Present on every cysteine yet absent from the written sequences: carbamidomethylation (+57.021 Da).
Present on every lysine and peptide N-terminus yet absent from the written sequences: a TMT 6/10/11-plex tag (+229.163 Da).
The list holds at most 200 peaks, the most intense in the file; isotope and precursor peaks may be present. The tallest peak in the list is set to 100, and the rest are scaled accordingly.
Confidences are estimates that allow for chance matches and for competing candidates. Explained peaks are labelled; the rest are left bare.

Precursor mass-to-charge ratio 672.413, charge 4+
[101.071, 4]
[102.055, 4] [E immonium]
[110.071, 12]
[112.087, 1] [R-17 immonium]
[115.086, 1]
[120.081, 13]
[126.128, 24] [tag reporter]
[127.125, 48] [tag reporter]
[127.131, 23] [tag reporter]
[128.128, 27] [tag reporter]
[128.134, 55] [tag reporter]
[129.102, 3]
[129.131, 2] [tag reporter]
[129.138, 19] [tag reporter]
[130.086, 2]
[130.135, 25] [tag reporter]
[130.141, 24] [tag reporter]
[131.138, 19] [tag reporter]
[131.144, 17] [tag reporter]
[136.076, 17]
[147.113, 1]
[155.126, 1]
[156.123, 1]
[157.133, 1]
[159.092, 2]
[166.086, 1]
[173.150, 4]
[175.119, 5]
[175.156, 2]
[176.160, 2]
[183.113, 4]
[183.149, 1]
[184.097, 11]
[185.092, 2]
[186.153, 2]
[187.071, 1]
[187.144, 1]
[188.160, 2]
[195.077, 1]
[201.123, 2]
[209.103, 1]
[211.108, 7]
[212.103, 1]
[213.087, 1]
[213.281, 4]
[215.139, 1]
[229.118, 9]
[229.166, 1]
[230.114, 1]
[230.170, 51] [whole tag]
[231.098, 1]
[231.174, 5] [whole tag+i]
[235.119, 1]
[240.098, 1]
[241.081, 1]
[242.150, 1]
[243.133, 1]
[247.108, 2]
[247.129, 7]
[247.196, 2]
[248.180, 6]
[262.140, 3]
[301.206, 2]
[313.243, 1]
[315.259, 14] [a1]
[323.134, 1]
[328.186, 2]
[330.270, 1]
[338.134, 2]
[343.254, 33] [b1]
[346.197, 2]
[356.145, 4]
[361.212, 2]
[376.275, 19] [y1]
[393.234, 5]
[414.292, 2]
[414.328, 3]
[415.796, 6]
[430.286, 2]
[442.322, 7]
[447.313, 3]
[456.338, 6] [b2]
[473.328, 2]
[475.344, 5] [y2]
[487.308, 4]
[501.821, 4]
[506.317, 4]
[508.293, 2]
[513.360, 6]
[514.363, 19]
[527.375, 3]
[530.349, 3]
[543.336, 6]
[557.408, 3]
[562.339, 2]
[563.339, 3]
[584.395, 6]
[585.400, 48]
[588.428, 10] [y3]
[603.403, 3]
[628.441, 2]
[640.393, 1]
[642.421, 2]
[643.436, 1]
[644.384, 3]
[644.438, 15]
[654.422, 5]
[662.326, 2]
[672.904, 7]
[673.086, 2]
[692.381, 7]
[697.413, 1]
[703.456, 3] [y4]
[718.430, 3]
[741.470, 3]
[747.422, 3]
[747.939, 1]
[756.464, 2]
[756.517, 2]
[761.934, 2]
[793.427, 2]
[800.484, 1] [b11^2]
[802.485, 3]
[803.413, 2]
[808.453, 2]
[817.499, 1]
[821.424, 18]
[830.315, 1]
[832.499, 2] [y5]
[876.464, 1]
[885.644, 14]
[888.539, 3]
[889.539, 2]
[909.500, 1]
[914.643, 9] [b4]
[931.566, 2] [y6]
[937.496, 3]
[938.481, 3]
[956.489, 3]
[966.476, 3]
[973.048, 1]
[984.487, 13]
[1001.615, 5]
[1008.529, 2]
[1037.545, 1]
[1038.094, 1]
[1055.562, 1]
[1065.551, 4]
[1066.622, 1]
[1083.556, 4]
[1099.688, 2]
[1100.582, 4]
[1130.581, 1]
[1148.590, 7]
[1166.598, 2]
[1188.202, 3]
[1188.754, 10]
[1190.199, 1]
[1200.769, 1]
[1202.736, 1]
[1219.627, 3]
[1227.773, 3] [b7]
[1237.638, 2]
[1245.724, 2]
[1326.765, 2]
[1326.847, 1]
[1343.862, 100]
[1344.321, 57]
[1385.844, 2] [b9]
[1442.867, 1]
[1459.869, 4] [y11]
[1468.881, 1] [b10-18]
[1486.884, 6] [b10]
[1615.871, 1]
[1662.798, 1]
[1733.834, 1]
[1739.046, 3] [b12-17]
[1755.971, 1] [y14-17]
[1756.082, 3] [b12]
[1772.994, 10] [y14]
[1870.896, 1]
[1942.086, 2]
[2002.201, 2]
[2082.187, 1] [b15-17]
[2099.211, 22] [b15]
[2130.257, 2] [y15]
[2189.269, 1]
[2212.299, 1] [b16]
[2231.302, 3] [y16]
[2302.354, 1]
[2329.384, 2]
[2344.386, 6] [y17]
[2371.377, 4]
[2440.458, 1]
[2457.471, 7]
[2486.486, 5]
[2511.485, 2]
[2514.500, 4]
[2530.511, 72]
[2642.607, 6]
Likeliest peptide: LITKPSEGTTLRVEDLVK (confidence 0.99)
Formula: C112[13C]12H215N26[15N]3O35
Calculated mass: 2685.6249 Da
Intensity explained: 40%
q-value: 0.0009
Protein's organism: Homo sapiens
Residues the ladder does not order: P5-E7, G8-T9

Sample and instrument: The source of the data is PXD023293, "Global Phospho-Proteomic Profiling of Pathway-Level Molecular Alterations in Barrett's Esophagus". Taxonomy: Homo sapiens. The sample: material: esophageal biopsy; multiplexed: Barrett's esophagus, paired adjacent normal and non-Barrett's control biopsies. The protein sample was treated with trypsin for digestion. The experiment used Q Exactive HF-X as its mass spectrometer. The software merged each recognised isotope cluster into one peak at charge 1.